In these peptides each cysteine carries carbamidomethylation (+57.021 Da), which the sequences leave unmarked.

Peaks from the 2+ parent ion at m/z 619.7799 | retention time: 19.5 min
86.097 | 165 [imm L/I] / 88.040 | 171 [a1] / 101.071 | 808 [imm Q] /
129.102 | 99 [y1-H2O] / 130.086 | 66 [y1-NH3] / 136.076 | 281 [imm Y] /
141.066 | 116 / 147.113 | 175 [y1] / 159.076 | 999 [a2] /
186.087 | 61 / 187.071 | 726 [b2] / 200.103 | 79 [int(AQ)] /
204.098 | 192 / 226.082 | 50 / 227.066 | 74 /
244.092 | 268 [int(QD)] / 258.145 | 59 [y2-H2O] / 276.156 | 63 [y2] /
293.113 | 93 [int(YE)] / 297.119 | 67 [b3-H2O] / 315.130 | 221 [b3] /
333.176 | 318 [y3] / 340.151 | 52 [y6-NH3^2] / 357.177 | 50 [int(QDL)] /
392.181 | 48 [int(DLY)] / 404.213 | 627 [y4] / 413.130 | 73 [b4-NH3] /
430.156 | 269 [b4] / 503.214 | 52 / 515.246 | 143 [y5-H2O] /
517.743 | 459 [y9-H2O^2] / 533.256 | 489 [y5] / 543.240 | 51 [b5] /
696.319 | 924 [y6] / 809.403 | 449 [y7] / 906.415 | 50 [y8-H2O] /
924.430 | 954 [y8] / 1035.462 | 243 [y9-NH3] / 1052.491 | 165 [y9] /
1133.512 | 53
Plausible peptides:
- DAQDLYEAGEK | 0.99
Chemical formula: C52H79N13O22 | Monoisotopic mass: 1237.5463 Da | Error: -0.8 ppm | Matched intensity: 94% | Protein: Annexin A4 (ANXA4, P09525) | Precursor neutral mass: 1237.545 Da

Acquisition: Sample: Homo sapiens. For these spectra the fragmentation method was HCD.